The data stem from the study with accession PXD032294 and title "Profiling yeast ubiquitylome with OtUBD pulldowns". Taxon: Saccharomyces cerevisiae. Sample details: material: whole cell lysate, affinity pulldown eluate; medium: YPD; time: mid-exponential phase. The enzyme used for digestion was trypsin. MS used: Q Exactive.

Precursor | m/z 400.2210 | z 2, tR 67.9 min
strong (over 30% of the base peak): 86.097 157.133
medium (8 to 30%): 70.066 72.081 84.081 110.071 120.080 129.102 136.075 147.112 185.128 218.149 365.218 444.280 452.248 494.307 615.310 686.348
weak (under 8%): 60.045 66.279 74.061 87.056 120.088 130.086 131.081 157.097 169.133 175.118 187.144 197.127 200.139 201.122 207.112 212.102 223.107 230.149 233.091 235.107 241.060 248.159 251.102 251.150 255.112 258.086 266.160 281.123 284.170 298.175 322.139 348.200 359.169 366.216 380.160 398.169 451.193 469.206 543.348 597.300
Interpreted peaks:
147.112 → y1
218.149 → y2
365.218 → y3
452.248 → y4
615.310 → y5
686.348 → y6
185.128 → b2
129.102 → y1-H2O
130.086 → y1-NH3
200.139 → y2-H2O
201.122 → y2-NH3
597.300 → y5-H2O
157.133 → a2
207.112 → AY-CO internal
223.107 → YS-CO internal
233.091 → YS-H2O internal
235.107 → AY internal
251.102 → YS internal
322.139 → AYS internal
380.160 → YSF-H2O internal
398.169 → YSF internal
469.206 → AYSF internal
60.045 → Imm-S
84.081 → Imm-K-NH3
86.097 → Imm-L/I
120.080 → Imm-F
136.075 → Imm-Y
Proposed peptide: LAYSFAK, 99%
Theoretical neutral mass: 798.4276 Da
Error: -0.2 ppm
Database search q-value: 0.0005
Organism: Saccharomyces cerevisiae
Measured neutral mass: 798.427 Da